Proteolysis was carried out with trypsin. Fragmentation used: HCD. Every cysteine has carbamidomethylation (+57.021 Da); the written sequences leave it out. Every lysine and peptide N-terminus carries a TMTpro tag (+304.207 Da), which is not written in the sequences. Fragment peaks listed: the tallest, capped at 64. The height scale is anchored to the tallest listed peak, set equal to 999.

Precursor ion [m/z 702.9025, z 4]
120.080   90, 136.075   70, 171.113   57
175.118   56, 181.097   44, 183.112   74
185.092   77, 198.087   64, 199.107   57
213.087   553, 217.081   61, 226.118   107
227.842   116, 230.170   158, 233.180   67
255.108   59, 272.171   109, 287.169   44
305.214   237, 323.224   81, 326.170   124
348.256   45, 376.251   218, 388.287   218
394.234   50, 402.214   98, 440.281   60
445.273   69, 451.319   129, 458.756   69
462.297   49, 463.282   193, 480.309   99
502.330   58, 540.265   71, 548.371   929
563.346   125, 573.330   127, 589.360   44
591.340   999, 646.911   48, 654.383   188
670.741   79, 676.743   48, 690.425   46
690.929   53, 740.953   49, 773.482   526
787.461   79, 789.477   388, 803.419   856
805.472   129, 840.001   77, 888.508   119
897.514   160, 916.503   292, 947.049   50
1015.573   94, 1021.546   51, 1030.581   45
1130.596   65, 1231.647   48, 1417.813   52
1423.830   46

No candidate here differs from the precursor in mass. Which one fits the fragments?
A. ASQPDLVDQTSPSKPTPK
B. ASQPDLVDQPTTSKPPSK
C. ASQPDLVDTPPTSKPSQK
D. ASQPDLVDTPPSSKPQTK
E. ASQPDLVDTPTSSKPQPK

ASQPDLVDTPTSSKPQPK, listed as E. The matched b and y ions number 12 for A, 11 for B, 14 for C, 14 for D and 18 for E.

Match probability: 0.99
Annotated peaks:
- y1, 451.319
- y2, 548.371
- y4, 773.482
- y6(2+), 646.911
- y7(2+), 690.425
- y8(2+), 740.953
- y9(2+), 789.477
- y10(2+), 840.001
- y11(2+), 897.514
- y12(2+), 947.049
- b1, 376.251
- b2, 463.282
- b3, 591.340
- b5, 803.419
- b6, 916.503
- b7, 1015.573
- b8, 1130.596
- b9, 1231.647
- y11-18(2+), 888.508
- b2-18, 445.273
- b3-18, 573.330
- a1, 348.256
- a3, 563.346
- TP-28 internal, 171.113
- TP-18 internal, 181.097
- PD-28 internal, 185.092
- TP internal, 199.107
- PD internal, 213.087
- DT internal, 217.081
- QP internal, 226.118
- PDL internal, 326.170
- PDLVD internal, 540.265
- PTSSK internal, 805.472
- whole tag, 305.214
- y7(2+)+i, 690.929